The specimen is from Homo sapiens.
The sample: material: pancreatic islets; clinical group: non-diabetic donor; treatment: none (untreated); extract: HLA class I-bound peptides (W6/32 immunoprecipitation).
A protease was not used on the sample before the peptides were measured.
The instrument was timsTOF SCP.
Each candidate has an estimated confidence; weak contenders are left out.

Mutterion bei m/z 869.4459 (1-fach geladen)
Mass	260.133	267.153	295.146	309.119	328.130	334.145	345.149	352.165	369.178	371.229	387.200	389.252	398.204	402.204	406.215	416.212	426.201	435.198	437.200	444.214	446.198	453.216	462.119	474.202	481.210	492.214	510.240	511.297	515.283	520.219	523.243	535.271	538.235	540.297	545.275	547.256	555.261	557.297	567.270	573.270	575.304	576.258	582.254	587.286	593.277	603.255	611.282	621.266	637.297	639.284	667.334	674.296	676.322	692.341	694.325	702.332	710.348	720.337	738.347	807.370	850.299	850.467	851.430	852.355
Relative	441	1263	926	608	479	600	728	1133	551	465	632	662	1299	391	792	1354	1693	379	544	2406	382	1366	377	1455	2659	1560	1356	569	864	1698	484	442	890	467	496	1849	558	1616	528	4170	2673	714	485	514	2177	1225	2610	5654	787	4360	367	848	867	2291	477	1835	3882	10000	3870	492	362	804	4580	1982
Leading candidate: FFGEGTVL (0.99)
Mods: none
Calculated mass: 868.4331 Da
Bonds covered: 6 of 7
Observed mass: 868.439 Da
Order not shown by the fragments: none
Labelled peaks: 267.153 = a2 | 295.146 = b2 | 334.145 = internal-FGE | 352.165 = b3 | 371.229 = y4-H2O | 389.252 = y4 | 453.216 = a4 | 481.210 = b4 | 510.240 = a5 | 520.219 = b5-H2O | 538.235 = b5 | 557.297 = y6-H2O | 575.304 = y6 | 611.282 = a6 | 621.266 = b6-H2O | 639.284 = b6 | 710.348 = a7 | 720.337 = b7-H2O | 738.347 = b7 | 851.430 = precursor-H2O